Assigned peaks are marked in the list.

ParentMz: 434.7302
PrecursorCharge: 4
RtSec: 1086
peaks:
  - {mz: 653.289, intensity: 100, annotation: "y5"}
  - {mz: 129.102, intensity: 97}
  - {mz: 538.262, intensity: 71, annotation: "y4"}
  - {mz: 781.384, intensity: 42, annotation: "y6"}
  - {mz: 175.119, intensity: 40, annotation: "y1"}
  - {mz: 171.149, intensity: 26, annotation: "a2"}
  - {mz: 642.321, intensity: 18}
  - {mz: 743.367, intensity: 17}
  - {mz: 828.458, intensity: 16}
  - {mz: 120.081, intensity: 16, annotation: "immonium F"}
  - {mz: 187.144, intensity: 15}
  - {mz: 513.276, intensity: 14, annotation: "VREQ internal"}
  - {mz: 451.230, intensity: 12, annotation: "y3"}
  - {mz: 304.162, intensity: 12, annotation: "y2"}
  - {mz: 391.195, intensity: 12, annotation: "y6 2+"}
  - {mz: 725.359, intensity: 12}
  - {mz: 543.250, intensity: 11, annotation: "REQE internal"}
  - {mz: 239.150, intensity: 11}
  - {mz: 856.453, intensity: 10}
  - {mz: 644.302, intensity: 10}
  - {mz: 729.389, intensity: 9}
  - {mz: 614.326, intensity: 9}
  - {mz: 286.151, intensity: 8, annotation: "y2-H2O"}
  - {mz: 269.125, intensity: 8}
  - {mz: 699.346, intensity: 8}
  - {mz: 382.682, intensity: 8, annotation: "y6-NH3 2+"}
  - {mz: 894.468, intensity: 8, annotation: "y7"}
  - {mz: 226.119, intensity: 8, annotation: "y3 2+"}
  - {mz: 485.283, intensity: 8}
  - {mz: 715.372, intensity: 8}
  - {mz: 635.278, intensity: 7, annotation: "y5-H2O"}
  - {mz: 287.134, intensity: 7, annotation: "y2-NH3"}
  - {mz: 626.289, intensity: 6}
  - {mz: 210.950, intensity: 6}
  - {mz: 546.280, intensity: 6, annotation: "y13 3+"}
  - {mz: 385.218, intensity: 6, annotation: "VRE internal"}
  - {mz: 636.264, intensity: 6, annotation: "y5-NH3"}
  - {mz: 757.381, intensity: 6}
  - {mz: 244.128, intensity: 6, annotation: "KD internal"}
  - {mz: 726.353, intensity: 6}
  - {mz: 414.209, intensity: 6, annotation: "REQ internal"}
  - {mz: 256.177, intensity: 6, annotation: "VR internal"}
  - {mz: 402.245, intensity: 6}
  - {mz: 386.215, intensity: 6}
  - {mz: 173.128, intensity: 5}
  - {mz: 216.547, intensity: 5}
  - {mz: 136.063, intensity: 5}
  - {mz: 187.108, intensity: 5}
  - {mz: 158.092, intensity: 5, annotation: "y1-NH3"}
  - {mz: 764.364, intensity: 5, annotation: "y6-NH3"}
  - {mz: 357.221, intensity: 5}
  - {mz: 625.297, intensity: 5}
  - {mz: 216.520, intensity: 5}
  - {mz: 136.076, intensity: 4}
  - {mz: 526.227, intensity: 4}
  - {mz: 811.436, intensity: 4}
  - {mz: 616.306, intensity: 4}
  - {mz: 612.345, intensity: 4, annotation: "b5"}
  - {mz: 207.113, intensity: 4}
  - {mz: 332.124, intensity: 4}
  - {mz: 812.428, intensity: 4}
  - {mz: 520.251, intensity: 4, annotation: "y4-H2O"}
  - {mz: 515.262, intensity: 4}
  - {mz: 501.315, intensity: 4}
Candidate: VVREQETLKDSFER [0.99]
Molecular formula: C74H122N22O26 | Calculated mass: 1734.8901 Da | Error: +0.9 ppm | Matched intensity: 56% | Backbone bonds with an ion: 9 of 13 | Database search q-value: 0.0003 | From protein: Pyruvate carboxylase (AA0117_g6085, A0A177DP67) | Observed mass: 1734.892 Da | Stretches of unproven order: V2-Q5, E6-T7

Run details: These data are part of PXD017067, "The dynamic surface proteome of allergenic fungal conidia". Recorded for this sample: organism: Alternaria alternata; material: resting conidia. Cleavage enzyme: trypsin. Data were collected on Q Exactive.